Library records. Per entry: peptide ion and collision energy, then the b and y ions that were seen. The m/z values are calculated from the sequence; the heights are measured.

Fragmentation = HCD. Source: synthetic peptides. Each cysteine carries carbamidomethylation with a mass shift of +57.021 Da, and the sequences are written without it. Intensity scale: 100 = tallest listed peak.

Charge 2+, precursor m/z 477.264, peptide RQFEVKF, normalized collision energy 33
166.086 8 y_1
281.143 1 b_4++
285.167 4 b_2
294.181 12 y_2
393.250 2 y_3
432.235 10 b_3
561.278 100 b_4
660.346 51 b_5
788.441 12 b_6

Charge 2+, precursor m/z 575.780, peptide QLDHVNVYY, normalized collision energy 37
182.081 100 y_1
354.177 11 b_6++
494.236 32 b_4
593.304 37 b_5
707.347 84 b_6
806.416 42 b_7

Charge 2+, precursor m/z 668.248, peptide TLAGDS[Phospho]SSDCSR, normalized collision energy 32
175.119 15 y_1
215.139 100 b_2
262.151 9 y_2
286.176 18 b_3
422.182 23 y_3
537.209 10 y_4
561.182 27 y_10++
624.241 21 y_5
711.273 28 y_6
878.271 15 y_7
1050.319 32 y_9
1121.357 47 y_10

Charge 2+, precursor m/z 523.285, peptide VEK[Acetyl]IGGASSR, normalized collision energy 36
175.119 4 y_1
229.118 9 b_2
262.151 2 y_2
349.183 3 y_3
399.224 30 b_3
409.230 2 y_8++
420.220 2 y_4
477.242 9 y_5
534.263 100 y_6
647.347 56 y_7
817.453 28 y_8
946.495 5 y_9

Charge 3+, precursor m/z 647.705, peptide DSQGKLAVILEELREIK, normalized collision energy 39
147.113 67 y_1
203.066 20 b_2
260.197 39 y_2
315.166 2 b_6++
329.716 5 y_5++
331.125 12 b_3
350.685 6 b_7++
388.146 23 b_4
389.239 5 y_3
394.237 5 y_6++
400.219 6 b_8++
456.761 2 b_9++
458.759 9 y_7++
515.301 20 y_8++
516.241 15 b_5
545.341 20 y_4
571.843 11 y_9++
621.377 7 y_10++
629.325 40 b_6
656.895 9 y_11++
658.425 52 y_5
700.362 65 b_7
713.437 7 y_12++
776.938 4 b_14++
777.485 4 y_13++
787.467 57 y_6
799.431 69 b_8
805.996 10 y_14++
841.460 8 b_15++
912.515 22 b_9
913.541 7 y_16++
916.510 100 y_7
1025.599 7 b_10
1029.594 93 y_8
1142.678 37 y_9
1241.746 11 y_10
1312.783 7 y_11
1425.868 1 y_12

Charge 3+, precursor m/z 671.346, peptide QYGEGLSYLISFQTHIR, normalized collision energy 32
175.119 6 y_1
263.658 1 y_4++
288.203 5 y_2
292.129 1 b_2
401.222 5 y_6++
425.262 7 y_3
444.738 12 y_7++
501.280 8 y_8++
526.310 17 y_4
557.822 7 y_9++
639.354 5 y_10++
654.368 21 y_5
682.870 7 y_11++
767.922 5 y_13++
801.437 26 y_6
860.954 3 y_15++
888.469 100 y_7
898.394 4 b_8
942.486 1 y_16++
1001.553 53 y_8
1011.478 3 b_9
1114.637 21 y_9
1277.700 6 y_10
1364.732 8 y_11